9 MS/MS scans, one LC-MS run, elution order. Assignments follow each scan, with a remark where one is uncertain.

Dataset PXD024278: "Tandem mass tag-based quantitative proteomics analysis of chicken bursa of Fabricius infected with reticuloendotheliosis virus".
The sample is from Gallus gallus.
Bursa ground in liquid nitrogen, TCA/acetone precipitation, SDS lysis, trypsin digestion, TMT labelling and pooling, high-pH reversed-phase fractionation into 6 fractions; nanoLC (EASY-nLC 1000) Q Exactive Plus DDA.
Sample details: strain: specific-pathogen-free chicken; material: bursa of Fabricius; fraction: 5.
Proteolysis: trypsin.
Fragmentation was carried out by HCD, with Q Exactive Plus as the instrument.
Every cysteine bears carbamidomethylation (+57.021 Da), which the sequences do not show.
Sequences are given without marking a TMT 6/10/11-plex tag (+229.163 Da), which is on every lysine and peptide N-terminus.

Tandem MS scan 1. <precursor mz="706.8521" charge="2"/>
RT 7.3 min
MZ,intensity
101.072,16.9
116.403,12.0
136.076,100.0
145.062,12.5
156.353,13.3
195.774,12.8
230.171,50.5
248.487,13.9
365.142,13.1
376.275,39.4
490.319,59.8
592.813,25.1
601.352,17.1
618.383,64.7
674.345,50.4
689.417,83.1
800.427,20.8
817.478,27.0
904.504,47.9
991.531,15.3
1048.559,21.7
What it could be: unknown

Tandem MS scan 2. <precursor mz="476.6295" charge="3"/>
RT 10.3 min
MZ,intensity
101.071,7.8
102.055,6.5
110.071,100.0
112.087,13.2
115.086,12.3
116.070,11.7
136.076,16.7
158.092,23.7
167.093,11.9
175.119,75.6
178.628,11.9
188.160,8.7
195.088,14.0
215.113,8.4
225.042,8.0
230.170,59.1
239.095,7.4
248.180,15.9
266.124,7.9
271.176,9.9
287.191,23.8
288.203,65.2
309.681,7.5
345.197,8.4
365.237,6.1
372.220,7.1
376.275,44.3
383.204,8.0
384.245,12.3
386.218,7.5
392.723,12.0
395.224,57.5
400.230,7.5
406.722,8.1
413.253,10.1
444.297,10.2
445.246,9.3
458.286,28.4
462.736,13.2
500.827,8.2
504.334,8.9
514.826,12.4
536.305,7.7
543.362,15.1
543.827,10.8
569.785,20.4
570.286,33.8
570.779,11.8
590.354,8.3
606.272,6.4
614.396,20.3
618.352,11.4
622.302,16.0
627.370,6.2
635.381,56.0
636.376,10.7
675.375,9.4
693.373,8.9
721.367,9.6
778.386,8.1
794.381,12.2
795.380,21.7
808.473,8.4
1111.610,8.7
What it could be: unassigned

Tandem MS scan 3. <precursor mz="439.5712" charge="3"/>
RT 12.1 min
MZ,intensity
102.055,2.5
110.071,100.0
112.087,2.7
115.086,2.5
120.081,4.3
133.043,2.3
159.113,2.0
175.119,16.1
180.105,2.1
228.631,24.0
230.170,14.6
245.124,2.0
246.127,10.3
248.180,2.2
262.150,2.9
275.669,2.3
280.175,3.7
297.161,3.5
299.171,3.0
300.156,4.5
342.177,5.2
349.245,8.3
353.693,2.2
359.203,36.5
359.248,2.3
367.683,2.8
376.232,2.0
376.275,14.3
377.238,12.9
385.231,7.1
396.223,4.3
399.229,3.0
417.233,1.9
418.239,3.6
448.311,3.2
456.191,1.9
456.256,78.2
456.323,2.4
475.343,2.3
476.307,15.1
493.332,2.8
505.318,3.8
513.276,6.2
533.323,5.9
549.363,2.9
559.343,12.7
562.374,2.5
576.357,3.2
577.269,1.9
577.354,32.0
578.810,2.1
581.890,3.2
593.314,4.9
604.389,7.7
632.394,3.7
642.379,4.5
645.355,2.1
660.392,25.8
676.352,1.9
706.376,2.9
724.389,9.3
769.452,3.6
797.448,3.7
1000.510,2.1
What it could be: unidentified

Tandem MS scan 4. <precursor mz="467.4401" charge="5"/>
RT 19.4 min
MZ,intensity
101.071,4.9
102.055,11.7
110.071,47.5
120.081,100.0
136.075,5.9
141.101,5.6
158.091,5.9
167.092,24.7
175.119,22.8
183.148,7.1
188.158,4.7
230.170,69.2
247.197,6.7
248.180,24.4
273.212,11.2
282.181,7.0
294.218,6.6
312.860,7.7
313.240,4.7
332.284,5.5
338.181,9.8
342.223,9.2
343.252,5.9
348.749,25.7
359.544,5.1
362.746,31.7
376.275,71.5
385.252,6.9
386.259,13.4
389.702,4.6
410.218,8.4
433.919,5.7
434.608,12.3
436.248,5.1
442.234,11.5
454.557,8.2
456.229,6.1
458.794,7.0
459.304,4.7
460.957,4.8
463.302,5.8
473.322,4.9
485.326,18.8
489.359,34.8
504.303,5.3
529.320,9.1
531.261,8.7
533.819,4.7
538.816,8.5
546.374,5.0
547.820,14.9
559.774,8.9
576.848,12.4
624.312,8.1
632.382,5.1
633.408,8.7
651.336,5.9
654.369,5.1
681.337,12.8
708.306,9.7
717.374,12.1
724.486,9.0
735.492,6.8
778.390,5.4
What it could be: unknown

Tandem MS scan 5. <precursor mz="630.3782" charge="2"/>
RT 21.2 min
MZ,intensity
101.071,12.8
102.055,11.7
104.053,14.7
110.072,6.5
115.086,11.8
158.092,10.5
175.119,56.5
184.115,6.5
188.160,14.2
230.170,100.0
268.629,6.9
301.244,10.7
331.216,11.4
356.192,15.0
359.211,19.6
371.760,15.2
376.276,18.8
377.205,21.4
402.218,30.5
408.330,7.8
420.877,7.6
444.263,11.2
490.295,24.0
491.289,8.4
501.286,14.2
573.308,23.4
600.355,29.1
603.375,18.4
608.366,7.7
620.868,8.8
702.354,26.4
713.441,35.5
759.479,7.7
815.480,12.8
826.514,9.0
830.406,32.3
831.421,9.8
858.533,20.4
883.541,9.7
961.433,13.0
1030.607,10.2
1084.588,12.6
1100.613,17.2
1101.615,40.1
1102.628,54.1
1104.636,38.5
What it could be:
  GDVVLIGTTR | fairly high, 90%
Fragment matches: 230.17 (whole tag), 175.12 (y1), 713.44 (b5), 402.22 (b2), 600.36 (b4), 858.53 (y8), 501.29 (b3), 158.09 (y1-NH3), 883.54 (b7), 826.51 (b6), 759.48 (y7)

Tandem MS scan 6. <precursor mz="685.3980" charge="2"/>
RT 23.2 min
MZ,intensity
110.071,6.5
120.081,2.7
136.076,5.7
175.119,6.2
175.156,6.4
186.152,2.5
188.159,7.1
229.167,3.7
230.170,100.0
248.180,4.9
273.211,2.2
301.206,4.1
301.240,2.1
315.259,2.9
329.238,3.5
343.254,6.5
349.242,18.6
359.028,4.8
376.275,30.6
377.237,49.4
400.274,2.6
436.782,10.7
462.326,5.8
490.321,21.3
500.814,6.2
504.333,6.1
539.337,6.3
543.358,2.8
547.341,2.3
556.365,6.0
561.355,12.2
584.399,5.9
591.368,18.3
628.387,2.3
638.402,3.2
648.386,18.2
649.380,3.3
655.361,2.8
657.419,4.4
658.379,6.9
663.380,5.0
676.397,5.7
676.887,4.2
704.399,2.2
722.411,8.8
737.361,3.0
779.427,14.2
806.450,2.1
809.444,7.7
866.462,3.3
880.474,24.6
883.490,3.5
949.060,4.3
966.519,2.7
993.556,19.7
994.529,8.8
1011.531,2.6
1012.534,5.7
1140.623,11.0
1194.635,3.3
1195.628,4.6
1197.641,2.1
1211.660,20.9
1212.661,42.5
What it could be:
  FITMSGQK | high, 98%
Fragment matches: 230.17 (whole tag), 377.24 (b1), 376.28 (y1), 880.47 (y6), 490.32 (b2), 993.56 (y7), 349.24 (a1), 591.37 (b3), 648.39 (y4), 779.43 (y5), 561.36 (y3), 994.53 (b7), 722.41 (b4), 809.44 (b5), 504.33 (y2), 462.33 (a2), 676.40 (precursor-H2O(2+)), 676.89 (precursor-NH3(2+)), 866.46 (b6), 120.08 (imm. F), 704.40 (b4-H2O)

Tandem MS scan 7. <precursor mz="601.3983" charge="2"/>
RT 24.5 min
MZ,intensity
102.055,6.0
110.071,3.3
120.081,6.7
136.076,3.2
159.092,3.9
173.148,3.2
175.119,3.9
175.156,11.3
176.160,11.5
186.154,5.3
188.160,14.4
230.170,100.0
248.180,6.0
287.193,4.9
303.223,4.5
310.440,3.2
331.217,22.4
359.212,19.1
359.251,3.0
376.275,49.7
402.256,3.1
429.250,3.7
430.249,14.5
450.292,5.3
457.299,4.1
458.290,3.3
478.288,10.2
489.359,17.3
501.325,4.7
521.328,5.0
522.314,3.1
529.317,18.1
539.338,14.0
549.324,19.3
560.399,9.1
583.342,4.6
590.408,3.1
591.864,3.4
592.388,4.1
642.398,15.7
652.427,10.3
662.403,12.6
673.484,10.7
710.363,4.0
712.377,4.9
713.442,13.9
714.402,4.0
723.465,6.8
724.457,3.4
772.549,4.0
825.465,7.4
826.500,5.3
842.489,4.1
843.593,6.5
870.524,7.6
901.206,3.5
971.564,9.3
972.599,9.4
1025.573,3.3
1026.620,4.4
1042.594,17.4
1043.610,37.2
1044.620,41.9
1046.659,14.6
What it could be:
  EAVLALK | low, 45%
  EAVLAIK | low, 45%
Fragment matches for the leading candidate: 230.17 (whole tag), 376.28 (y1), 331.22 (a1), 359.21 (b1), 529.32 (b3), 489.36 (y2), 642.40 (b4), 430.25 (b2), 713.44 (b5), 673.48 (y4), 560.40 (y3), 843.59 (y6), 102.06 (imm. E), 501.33 (a3), 592.39 (precursor-H2O(2+)), 772.55 (y5), 402.26 (a2), 359.25 (y1-NH3)

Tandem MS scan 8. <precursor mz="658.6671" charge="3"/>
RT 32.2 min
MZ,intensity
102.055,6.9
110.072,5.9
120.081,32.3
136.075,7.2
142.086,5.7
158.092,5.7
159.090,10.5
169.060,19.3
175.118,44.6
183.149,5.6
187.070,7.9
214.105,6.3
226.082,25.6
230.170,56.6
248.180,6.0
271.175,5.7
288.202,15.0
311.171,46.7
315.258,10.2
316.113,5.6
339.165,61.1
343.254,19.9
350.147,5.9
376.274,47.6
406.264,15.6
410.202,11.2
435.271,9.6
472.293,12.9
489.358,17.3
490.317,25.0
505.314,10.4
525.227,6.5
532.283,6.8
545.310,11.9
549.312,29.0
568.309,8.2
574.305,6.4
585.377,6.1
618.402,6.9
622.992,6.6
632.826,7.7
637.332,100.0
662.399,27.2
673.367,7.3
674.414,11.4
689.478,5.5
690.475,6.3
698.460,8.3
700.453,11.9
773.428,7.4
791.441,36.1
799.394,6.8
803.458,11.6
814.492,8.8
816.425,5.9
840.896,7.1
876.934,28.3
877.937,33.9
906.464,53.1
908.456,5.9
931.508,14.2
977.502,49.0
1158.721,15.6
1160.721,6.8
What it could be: no confident match

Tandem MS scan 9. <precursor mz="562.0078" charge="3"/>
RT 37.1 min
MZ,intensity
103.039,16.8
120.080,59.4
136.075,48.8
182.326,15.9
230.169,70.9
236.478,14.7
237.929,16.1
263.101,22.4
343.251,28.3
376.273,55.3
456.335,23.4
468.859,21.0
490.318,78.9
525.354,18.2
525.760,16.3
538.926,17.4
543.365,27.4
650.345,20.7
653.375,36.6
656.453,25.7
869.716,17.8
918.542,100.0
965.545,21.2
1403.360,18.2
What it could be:
  LLSLFDIYNK | high, 99%
Fragment matches: 918.54 (b6), 490.32 (y2), 230.17 (whole tag), 120.08 (imm. F), 376.27 (y1), 136.08 (imm. Y), 653.38 (y3), 343.25 (b1), 543.37 (b3), 656.45 (b4), 456.34 (b2), 263.10 (int(FD)), 525.35 (b3-H2O)